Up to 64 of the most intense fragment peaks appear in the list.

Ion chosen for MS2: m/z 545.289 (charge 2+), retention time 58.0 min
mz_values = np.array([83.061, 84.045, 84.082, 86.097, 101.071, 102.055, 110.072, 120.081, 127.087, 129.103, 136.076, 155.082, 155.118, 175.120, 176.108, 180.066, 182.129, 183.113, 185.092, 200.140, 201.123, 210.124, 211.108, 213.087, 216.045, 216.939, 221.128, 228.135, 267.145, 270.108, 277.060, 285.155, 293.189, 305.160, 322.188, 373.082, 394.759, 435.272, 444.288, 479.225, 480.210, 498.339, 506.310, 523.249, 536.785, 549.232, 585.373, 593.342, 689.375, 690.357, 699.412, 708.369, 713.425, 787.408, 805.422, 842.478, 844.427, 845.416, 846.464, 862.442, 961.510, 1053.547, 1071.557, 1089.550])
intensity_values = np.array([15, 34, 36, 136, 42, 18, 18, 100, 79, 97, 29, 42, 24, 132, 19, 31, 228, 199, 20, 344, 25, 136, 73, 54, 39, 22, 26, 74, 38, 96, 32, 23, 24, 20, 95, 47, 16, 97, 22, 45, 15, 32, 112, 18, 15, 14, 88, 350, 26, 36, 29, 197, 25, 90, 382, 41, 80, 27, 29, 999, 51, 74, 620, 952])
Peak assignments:
mz,ion
175.120,y1
322.188,y2
435.272,y3
506.310,y4
593.342,y5
708.369,y6
805.422,y7
862.442,y8
961.510,y9
228.135,b2
285.155,b3
305.160,y2-NH3
690.357,y6-H2O
787.408,y7-H2O
844.427,y8-H2O
845.416,y8-NH3
210.124,b2-H2O
211.108,b2-NH3
267.145,b3-H2O
479.225,b5-H2O
480.210,b5-NH3
101.071,a1
200.140,a2
127.087,internal GP-CO
155.082,internal GP
185.092,internal PD-CO
213.087,internal PD
270.108,internal GPD
84.045,immonium Q-NH3
86.097,immonium L/I
120.081,immonium F
Peptide: QVGPDSAIFR
How sure: high
Other contenders: -
Calculated monoisotopic mass: 1088.5615 Da; Protein's organism: Homo sapiens; Observed mass: 1088.563 Da; Order not shown by the fragments: none

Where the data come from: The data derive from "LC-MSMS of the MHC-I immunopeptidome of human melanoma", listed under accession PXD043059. Organism(s): Homo sapiens. Sample details: extract: MHC class I immunoprecipitated peptides. No protease was added before measurement. The spectra were recorded on orbitrap.